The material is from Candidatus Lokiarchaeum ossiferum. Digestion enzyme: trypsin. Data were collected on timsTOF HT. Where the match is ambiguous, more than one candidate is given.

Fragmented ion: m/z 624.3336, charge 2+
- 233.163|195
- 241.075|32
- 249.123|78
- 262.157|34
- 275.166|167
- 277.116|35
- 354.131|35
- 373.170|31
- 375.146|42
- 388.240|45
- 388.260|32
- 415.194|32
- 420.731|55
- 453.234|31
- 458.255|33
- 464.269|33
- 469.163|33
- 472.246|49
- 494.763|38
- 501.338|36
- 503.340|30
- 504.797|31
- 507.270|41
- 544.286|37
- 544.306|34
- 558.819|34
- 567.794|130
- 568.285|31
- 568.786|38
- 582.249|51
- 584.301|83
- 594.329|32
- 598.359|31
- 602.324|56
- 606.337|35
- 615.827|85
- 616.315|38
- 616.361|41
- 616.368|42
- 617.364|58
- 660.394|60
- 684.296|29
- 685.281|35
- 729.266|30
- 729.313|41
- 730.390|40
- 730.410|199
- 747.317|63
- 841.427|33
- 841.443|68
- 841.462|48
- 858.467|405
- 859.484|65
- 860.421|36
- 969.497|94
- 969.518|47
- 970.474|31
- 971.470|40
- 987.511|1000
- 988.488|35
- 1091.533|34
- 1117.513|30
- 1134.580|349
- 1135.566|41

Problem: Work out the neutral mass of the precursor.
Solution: The value is 1246.653 Da, the product of (m/z − 1.00728) and 2.

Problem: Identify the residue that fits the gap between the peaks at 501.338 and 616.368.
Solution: Measured gap 115.030 versus residue mass 115.027: a match to aspartate (D).

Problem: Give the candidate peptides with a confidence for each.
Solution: IFEQNDLLGAK, almost certain, 99%

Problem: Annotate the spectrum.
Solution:
y9: 987.511
y8: 858.467
y10: 1134.580
y7: 730.410
a2: 233.163
y10^2+: 567.794
y9-H2O: 969.497
precursor-NH3^2+: 615.827
FE-CO internal: 249.123
y8-NH3: 841.443
y8-H2O^2+: 420.731
y6: 616.368
b6-H2O: 729.313
y5: 501.338
b7: 860.421
FE internal: 277.116
y4: 388.260
y9-NH3: 970.474
y6-H2O: 598.359

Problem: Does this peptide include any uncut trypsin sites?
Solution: Missed sites: 0.

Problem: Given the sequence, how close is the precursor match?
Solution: Computed m/z 624.3352, giving -2.5 ppm error.